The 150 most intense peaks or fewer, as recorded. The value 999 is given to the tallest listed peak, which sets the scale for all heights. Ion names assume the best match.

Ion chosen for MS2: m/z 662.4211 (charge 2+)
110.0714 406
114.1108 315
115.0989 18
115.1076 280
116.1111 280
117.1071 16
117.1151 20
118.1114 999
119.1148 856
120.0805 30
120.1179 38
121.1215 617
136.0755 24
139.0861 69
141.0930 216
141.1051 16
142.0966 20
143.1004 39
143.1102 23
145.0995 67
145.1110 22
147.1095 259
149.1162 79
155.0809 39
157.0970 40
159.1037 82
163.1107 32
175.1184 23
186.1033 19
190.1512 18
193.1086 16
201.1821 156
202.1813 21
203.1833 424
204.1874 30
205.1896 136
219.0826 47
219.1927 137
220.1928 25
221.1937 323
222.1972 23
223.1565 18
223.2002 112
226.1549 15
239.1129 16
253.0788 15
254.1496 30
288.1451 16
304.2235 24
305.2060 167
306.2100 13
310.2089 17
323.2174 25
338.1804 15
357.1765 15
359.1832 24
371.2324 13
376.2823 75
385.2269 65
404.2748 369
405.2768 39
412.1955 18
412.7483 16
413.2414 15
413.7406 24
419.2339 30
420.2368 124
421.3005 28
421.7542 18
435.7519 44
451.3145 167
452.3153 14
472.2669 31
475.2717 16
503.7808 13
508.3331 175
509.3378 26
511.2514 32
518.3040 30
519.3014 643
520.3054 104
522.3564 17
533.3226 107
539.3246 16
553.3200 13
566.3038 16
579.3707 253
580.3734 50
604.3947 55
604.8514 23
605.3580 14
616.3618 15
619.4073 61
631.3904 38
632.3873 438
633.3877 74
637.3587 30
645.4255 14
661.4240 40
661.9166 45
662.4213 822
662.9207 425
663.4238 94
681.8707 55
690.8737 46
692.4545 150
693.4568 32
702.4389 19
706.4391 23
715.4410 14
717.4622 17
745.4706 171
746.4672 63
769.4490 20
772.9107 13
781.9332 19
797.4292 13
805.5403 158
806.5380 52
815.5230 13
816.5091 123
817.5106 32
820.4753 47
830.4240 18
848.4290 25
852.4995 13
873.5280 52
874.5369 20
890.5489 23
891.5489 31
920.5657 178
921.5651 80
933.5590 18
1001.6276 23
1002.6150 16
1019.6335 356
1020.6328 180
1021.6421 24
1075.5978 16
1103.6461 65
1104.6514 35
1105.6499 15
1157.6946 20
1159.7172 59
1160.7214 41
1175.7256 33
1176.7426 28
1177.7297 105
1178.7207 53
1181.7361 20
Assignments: 451.3145 y1 +K[+304.2054], 508.3331 y2 +G, 579.3707 y3 +A, 692.4545 y4 +I, 805.5403 y5 +I, 920.5657 y6 +D, 404.2748 b1 +[+304.2054]-V, 519.3014 b2 +D, 632.3873 b3 +I, 745.4706 b4 +I, 816.5091 b5 +A, 873.5280 b6 +G, 376.2823 a1, 604.3947 a3, 662.4213 p++, 114.1108 reporter ion, 115.1076 reporter ion, 116.1111 reporter ion, 117.1071 reporter ion, 117.1151 reporter ion, 118.1114 reporter ion, 119.1148 reporter ion, 120.1179 reporter ion, 121.1215 reporter ion, 405.2768 b1 M+1, 452.3153 y1 M+1, 509.3378 y2 M+1, 520.3054 b2 M+1, 580.3734 y3 M+1, 633.3877 b3 M+1, 662.9207 p++ M+1, 663.4238 p++ M+2, 693.4568 y4 M+1, 746.4672 b4 M+1, 806.5380 y5 M+1, 817.5106 b5 M+1, 874.5369 b6 M+1, 921.5651 y6 M+1
Possible sequences:
1) [+304.2054]-VDIIAGK[+304.2054] (99%)
PTMs: an iTRAQ 8-plex tag on the N-terminus and an iTRAQ 8-plex tag on K7 | Calculated monoisotopic mass: 1322.8383 Da | Precursor mass error: -8.0 ppm | Share of listed intensity explained: 59% | Bonds covered: 6 of 6 | Order taken from the database: none

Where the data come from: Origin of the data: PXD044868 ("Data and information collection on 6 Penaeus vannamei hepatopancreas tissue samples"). Source species: Penaeus vannamei. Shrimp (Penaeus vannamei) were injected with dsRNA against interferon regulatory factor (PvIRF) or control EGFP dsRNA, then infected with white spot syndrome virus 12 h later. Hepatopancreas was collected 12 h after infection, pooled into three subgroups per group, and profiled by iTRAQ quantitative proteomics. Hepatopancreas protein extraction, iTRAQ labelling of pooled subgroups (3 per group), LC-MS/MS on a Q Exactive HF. Conditions of this sample: material: hepatopancreas; treatment: white spot syndrome virus infection; time: 12 h post infection. For digestion, trypsin was used. The mass spectrometer was Q Exactive HF.